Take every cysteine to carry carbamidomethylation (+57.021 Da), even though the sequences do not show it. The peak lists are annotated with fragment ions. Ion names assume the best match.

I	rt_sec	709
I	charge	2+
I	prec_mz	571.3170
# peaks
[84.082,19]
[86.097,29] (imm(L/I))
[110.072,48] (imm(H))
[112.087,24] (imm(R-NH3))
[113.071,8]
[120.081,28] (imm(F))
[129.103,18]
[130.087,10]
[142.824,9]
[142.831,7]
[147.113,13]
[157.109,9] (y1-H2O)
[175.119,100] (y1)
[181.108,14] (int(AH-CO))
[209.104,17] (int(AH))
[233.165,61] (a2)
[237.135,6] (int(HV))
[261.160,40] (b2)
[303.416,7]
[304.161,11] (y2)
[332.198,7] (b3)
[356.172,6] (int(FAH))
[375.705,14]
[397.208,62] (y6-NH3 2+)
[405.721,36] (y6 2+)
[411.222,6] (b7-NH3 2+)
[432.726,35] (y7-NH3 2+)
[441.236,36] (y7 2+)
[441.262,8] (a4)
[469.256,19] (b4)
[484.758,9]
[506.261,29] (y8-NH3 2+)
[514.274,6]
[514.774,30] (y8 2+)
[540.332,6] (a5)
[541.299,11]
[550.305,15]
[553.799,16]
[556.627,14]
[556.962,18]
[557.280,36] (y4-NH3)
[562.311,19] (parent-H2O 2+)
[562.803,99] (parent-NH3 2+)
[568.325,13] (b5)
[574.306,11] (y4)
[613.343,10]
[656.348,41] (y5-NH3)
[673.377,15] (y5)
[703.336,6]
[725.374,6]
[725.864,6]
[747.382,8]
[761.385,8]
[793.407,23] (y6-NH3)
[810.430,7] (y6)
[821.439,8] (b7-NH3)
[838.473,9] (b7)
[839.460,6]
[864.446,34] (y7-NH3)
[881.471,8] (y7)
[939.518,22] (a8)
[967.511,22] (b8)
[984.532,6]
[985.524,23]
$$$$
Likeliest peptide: LFAHVNRER (prob. 99%)
Formula: C50H80N18O13; Error: +3.7 ppm; Backbone bonds with an ion: 7 of 8; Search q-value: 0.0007; Protein's organism: Candidatus Nitrospira; Measured neutral mass: 1140.619 Da; Residues whose order the peaks leave open: N6-R7

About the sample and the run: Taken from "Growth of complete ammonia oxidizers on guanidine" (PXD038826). Taxon: Candidatus Nitrospira inopinata. The protein sample was treated with trypsin for digestion. For these measurements the instrument was Q Exactive HF and fragmentation was done by HCD.